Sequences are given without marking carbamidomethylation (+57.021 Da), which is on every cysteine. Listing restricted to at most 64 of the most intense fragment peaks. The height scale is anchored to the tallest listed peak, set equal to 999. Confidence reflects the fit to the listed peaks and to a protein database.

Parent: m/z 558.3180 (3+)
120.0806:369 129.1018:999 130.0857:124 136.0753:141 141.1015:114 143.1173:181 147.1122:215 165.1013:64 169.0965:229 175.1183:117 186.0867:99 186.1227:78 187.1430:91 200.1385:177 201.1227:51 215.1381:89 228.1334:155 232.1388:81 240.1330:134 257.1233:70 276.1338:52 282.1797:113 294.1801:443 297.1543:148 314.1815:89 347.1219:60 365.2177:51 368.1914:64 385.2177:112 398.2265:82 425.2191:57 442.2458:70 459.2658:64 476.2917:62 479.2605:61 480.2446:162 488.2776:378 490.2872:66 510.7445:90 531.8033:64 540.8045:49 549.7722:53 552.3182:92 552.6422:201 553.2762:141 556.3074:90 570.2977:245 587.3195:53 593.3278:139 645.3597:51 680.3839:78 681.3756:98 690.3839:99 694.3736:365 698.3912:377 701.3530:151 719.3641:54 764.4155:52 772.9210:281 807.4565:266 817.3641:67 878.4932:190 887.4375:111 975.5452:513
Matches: {"KGQAGQKPALTIGEFK": "almost certain, 99%"}
Mods: none
Chemical formula: C75H125N21O22
Calculated mass: 1671.9308 Da
Error: +0.8 ppm
Cleavages seen: 13 of 15
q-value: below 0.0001
Precursor neutral mass: 1671.932 Da
Annotation: immonium F 120.0806; y_1-H2O 129.1018; y_1-NH3 130.0857; y_1 147.1122; b_2-NH3 169.0965; int(GQ) 186.0867; b_2 186.1227; int(LT-CO) 187.1430; int(LT) 215.1381; int(GQA) 257.1233; int(PAL) 282.1797; y_2 294.1801; b_3-NH3 297.1543; b_3 314.1815; b_4-NH3 368.1914; b_4 385.2177; b_8 2+ 398.2265; y_4 480.2446; y_9 2+ 488.2776; b_10 2+ 490.2872; b_11-H2O 2+ 531.8033; b_11 2+ 540.8045; y_10 2+ 552.3182; p-NH3 3+ 552.6422; b_6-NH3 553.2762; b_6 570.2977; y_5 593.3278; y_13 2+ 680.3839; b_14 2+ 690.3839; y_6 694.3736; b_7 698.3912; y_15-NH3 2+ 764.4155; y_15 2+ 772.9210; y_7 807.4565; y_8 878.4932; y_9 975.5452

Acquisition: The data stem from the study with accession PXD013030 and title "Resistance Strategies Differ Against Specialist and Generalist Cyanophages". Recorded for this sample: organism: Synechococcus; treatment: cyanophage infection. Proteins were digested with trypsin. For these measurements the instrument was Q Exactive and fragmentation was done by HCD.